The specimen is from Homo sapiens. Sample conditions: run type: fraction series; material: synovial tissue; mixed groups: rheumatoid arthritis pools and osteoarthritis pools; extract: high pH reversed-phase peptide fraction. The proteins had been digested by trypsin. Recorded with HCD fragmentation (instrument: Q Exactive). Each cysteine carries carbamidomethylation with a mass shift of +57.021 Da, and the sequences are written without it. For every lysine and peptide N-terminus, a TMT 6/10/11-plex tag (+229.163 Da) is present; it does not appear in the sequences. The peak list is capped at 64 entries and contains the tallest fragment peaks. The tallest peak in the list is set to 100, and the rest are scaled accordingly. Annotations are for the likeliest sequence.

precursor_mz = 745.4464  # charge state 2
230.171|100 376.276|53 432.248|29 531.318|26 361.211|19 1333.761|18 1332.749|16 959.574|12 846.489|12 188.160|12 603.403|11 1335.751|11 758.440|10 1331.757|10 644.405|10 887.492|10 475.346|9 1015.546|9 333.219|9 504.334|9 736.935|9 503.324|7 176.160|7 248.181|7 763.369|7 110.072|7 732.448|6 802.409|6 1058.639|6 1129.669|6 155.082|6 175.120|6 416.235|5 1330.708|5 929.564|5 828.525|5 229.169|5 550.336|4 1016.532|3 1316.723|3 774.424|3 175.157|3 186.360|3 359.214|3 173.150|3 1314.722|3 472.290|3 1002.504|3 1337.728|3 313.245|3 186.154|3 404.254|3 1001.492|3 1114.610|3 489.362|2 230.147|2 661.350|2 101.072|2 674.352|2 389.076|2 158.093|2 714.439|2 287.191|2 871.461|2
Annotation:
* 376.28 = y1
* 475.35 = y2
* 603.40 = y3
* 732.45 = y4
* 846.49 = y5
* 959.57 = y6
* 1058.64 = y7
* 1129.67 = y8
* 361.21 = b1
* 432.25 = b2
* 531.32 = b3
* 644.41 = b4
* 758.44 = b5
* 887.49 = b6
* 1015.55 = b7
* 1114.61 = b8
* 714.44 = y4-H2O
* 333.22 = a1
* 404.25 = a2
* 503.32 = a3
* 736.94 = precursor-NH3++
* 101.07 = immonium Q
* 230.17 = whole tag
Putative peptide: MAVLNEQVK, 99%
Molecular formula: C60[13C]8H118N14[15N]2O18S; Calculated monoisotopic mass: 1488.8740 Da; Error: +2.9 ppm; Intensity explained: 64%; Bonds covered: 8 of 8; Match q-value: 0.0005; From protein: Nuclear autoantigenic sperm protein (NASP, P49321); Species: Homo sapiens; Precursor neutral mass: 1488.878 Da; Order not shown by the fragments: none